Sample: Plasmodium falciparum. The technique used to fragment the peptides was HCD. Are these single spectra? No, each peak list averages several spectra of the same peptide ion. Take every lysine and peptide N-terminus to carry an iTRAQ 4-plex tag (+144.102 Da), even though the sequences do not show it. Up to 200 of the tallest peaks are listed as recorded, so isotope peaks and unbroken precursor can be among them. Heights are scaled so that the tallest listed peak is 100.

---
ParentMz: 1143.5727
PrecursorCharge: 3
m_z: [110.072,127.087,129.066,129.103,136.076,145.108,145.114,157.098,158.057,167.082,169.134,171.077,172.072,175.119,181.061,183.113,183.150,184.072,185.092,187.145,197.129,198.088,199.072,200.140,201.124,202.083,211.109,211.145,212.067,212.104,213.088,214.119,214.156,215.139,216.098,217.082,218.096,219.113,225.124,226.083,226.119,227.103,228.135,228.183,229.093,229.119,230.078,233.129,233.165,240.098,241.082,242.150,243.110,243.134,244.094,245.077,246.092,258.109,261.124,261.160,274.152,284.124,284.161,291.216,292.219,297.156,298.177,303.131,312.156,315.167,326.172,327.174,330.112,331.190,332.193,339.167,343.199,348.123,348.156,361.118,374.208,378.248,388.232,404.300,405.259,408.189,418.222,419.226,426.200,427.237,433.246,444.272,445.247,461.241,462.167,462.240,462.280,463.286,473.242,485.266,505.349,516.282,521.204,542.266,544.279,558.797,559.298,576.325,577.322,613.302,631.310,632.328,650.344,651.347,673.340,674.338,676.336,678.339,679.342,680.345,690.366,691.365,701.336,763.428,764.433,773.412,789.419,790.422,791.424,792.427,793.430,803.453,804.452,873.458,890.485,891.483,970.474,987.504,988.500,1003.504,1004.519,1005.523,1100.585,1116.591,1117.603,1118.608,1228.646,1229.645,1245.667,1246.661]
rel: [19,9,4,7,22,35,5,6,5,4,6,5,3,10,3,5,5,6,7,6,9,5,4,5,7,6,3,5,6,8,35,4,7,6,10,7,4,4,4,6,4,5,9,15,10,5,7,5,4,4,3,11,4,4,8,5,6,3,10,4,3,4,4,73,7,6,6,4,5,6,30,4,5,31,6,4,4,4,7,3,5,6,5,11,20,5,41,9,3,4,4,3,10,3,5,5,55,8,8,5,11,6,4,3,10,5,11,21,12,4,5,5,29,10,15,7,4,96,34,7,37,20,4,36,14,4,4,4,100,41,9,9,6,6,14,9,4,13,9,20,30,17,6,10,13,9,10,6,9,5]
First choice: WSPYIPDLFASSTNMDTIQINSINNGNK
Confidence in the match: 99%
Formula: C146[13C]6H234N38[15N]2O48S
Marked peaks: 136.076 -> immonium Y | 145.108 -> intact tag | 157.098 -> internal SP-CO | 167.082 -> internal SP-H2O | 172.072 -> internal NG | 183.113 -> internal SI-H2O | 183.150 -> internal IP-CO | 184.072 -> internal NS-H2O | 185.092 -> internal SP | 187.145 -> internal TI-CO | 197.129 -> internal TI-H2O | 198.088 -> internal TN-H2O | 199.072 -> internal DT-H2O | 200.140 -> internal IN-CO | 201.124 -> internal SI | 202.083 -> internal NS | 211.145 -> internal IP | 213.088 -> internal PD | 214.156 -> internal IQ-CO | 215.139 -> internal TI | 216.098 -> internal TN | 217.082 -> internal DT | 218.096 -> internal NM-CO | 219.113 -> internal FA | 228.135 -> internal IN | 229.093 -> internal NN | 229.119 -> internal DL | 233.129 -> internal PY-CO | 233.165 -> internal LF-CO | 242.150 -> internal IQ | 246.092 -> internal NM | 261.124 -> internal PY | 261.160 -> internal LF | 291.216 -> y(1) | 292.219 -> y(1) M+1 | 297.156 -> internal INS-H2O | 303.131 -> internal STN | 315.167 -> internal INS | 326.172 -> internal IPD | 327.174 -> internal IPD M+1 | 330.112 -> internal MDT-H2O | 331.190 -> b(1) | 332.193 -> internal LFA | 343.199 -> internal TIQ | 348.123 -> internal MDT | 348.156 -> internal SPY | 361.118 -> internal NMD | 374.208 -> internal PYI | 388.232 -> y(2)-NH3 | 405.259 -> y(2) | 418.222 -> b(2) | 419.226 -> internal LFAS | 444.272 -> y(3)-H2O | 461.241 -> internal SPYI | 462.167 -> internal TNMD | 462.280 -> y(3) | 463.286 -> y(3) M+1 | 473.242 -> internal PDLF | 544.279 -> internal PDLFA | 576.325 -> y(4) | 577.322 -> y(4) M+1 | 631.310 -> internal PDLFAS | 650.344 -> a(4) | 651.347 -> a(4) M+1 | 673.340 -> y(5)-NH3 | 674.338 -> y(5)-NH3 M+1 | 678.339 -> b(4) | 679.342 -> b(4) M+1 | 680.345 -> b(4) M+2 | 690.366 -> y(5) | 691.365 -> y(5) M+1 | 763.428 -> a(5) | 764.433 -> a(5) M+1 | 773.412 -> b(5)-H2O | 791.424 -> b(5) | 792.427 -> b(5) M+1 | 793.430 -> b(5) M+2 | 803.453 -> y(6) | 804.452 -> y(6) M+1 | 873.458 -> y(7)-NH3 | 890.485 -> y(7) | 891.483 -> y(7) M+1 | 987.504 -> y(8)-NH3 | 988.500 -> y(8)-NH3 M+1 | 1003.504 -> b(7) | 1004.519 -> y(8) | 1005.523 -> y(8) M+1 | 1100.585 -> y(9)-NH3 | 1116.591 -> b(8) | 1117.603 -> y(9) | 1118.608 -> y(9) M+1 | 1228.646 -> y(10)-NH3 | 1229.645 -> y(10)-NH3 M+1 | 1245.667 -> y(10) | 1246.661 -> y(10) M+1